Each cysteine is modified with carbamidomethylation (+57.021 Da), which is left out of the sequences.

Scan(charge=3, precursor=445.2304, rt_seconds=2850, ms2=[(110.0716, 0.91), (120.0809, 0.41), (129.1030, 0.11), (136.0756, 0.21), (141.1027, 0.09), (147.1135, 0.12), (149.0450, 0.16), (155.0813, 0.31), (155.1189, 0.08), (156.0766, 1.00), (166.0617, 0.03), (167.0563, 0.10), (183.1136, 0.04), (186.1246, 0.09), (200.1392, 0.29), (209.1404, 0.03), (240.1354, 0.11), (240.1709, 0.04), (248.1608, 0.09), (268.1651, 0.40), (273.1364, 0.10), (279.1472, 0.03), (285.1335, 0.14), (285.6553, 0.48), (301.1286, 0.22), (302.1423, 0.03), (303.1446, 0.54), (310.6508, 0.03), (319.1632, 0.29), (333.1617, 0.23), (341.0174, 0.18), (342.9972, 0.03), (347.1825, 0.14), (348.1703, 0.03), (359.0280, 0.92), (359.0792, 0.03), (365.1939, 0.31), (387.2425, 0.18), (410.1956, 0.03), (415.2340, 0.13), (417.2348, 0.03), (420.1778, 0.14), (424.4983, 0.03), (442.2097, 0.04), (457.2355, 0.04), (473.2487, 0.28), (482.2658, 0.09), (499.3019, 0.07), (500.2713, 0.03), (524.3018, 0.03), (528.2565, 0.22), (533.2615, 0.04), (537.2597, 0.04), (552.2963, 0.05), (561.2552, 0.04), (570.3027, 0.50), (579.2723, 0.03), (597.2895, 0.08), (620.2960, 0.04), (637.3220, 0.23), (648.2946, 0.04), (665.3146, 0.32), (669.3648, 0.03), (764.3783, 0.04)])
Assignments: 156.0766 (y1 +H), 303.1446 (y2 +F), 473.2487 (y4 +GI), 570.3027 (y5 +P), 285.6553 (y5^2+), 669.3648 (y6 +V), 365.1939 (b3 +NLH), 528.2565 (b4 +Y), 665.3146 (b5 +H), 333.1617 (b5^2+), 764.3783 (b6 +V), 285.1335 (y2-H2O), 347.1825 (b3-H2O), 348.1703 (b3-NH3), 648.2946 (b5-NH3), 200.1392 (a2), 637.3220 (a5), 155.0813 (internal PG), 268.1651 (internal PGI), 273.1364 (internal HY-CO), 301.1286 (internal HY), 415.2340 (internal PGIF), 537.2597 (internal HYHV), 110.0716 (Imm-H), 120.0809 (Imm-F), 136.0756 (Imm-Y)
Shortlist:
  NLHYHVPGIFH (prob. 99%)
Formula: C64H88N18O14
Monoisotopic mass: 1332.6727 Da
Error: -2.5 ppm
Intensity explained: 67%
Cleavages seen: 7 of 10
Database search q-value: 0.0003
From protein: Stretchin-Mlck, isoform R (Strn-Mlck, A1ZA73)
Protein's organism: Drosophila melanogaster
Observed mass: 1332.669 Da
Termini: one end was not made by the enzyme

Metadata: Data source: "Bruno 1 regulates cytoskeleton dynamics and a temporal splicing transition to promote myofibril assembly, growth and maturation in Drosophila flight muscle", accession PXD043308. Sample source (organism): Drosophila melanogaster. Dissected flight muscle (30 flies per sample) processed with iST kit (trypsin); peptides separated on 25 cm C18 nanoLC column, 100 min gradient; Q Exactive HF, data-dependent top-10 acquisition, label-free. Digestion protease: trypsin. The spectra come from Q Exactive HF, and fragmentation was by HCD.